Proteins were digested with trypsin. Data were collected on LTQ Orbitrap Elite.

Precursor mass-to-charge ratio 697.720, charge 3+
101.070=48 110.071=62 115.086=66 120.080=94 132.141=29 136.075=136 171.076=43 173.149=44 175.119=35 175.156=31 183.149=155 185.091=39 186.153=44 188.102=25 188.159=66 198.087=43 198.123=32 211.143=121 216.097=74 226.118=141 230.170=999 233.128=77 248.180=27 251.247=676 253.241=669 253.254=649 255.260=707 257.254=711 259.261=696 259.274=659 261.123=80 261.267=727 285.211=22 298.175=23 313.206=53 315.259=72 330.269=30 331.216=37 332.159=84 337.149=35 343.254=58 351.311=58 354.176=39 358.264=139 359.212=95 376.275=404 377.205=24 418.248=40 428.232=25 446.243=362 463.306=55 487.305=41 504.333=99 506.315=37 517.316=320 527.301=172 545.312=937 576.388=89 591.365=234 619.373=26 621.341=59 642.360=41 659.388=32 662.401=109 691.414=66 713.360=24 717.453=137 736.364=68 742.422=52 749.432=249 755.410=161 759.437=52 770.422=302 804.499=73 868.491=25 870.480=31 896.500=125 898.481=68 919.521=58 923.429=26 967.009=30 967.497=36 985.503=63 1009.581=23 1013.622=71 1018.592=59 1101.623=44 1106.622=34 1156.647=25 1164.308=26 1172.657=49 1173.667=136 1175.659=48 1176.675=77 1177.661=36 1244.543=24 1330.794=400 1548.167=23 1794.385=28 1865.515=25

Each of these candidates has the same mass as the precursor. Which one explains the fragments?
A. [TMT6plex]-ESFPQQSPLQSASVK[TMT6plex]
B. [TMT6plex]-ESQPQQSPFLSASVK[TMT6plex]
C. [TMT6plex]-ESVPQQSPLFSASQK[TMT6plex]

Option C. A count of matched b and y ions gives 3 for A, 4 for B and 14 for C.

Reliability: 0.99
Assigned peaks: 101.070: Imm-Q, 120.080: Imm-F, 230.170: tag ion, 298.175: internal SPL, 331.216: a1, 354.176: internal PQQ, 358.264: y1-H2O, 359.212: b1, 376.275: y1, 418.248: a2, 428.232: b2-H2O, 446.243: b2, 487.305: y2-NH3, 504.333: y2, 517.316: a3, 527.301: b3-H2O, 545.312: b3, 591.365: y3, 642.360: b4, 662.401: y4, 742.422: a5, 749.432: y5, 770.422: b5, 870.480: a6, 896.500: y6, 898.481: b6, 967.497: b7-H2O, 985.503: b7, 1009.581: y7, 1175.659: y9-H2O